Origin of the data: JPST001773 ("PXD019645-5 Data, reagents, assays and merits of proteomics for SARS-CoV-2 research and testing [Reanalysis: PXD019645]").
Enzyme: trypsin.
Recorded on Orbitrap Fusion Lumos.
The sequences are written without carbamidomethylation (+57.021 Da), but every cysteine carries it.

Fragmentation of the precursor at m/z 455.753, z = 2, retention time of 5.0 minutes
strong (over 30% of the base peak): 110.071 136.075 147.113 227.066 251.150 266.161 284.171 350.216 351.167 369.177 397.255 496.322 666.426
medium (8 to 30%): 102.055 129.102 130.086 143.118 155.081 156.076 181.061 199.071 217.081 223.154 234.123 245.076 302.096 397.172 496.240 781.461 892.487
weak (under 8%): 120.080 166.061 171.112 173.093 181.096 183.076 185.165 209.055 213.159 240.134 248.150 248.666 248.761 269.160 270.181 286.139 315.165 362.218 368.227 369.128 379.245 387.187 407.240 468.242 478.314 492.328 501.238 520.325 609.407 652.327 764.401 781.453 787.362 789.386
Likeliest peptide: EDGLVLHK
Match probability: 0.99
Other possibilities: none found
Calculated monoisotopic mass: 909.4920 Da
Backbone bonds with an ion: 7 of 7
Order not fixed by the main ion series: none
Explained peaks:
mz,ion
147.113,y1
284.171,y2
397.255,y3
496.322,y4
248.666,y4++
609.407,y5
666.426,y6
781.453,y7
245.076,b2
302.096,b3
129.102,y1-H2O
130.086,y1-NH3
266.161,y2-H2O
379.245,y3-H2O
478.314,y4-H2O
227.066,b2-H2O
397.172,b4-H2O
496.240,b5-H2O
102.055,a1
217.081,a2
143.118,int(GL-CO)
171.112,int(GL)
185.165,int(LV-CO)
213.159,int(LV)
223.154,int(LH-CO)
251.150,int(LH)
270.181,int(GLV)
286.139,int(DGL)
350.216,int(VLH)
110.071,imm. H